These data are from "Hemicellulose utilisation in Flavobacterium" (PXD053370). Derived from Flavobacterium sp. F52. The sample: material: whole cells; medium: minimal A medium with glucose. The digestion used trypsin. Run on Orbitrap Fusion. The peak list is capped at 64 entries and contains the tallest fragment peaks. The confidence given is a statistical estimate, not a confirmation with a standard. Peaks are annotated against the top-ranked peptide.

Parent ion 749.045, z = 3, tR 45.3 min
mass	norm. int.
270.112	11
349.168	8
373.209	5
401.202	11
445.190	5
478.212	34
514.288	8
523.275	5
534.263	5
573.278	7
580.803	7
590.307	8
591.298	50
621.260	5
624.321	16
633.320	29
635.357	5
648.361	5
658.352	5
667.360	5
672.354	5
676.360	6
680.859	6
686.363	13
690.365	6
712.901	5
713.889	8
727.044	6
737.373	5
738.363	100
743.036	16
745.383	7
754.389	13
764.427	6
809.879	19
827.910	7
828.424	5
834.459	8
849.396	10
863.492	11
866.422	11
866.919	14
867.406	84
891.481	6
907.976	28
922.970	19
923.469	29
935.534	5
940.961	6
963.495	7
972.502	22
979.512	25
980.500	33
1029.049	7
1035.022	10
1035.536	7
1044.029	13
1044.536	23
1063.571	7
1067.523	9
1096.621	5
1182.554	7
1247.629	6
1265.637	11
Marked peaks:
  349.17 y3 +DSK
  809.88 y14 2+
  866.42 y15 2+ +L
  922.97 y16 2+ +I
  979.51 y17 2+ +I
  1044.03 y18 2+ +E
  401.20 b4
  514.29 b5 +I
  764.43 b7 +LH
  891.48 b16 2+
  1035.02 y18-H2O 2+
  270.11 b3-H2O
  373.21 a4
  743.04 prec-H2O 3+
  866.92 y15 2+ M+1
  923.47 y16 2+ M+1
  1044.54 y18 2+ M+1
Potential peptides:
1. GTEIILHIAEDSLEFLDDSK: probable
Mods: none
Molecular formula: C99H157N23O36
Theoretical neutral mass: 2244.1162 Da
Share of listed intensity explained: 26%
Bond coverage: 8 of 19
Observed mass: 2244.113 Da
Order not fixed by the main ion series: G1-T2, I8-L16, D18-K20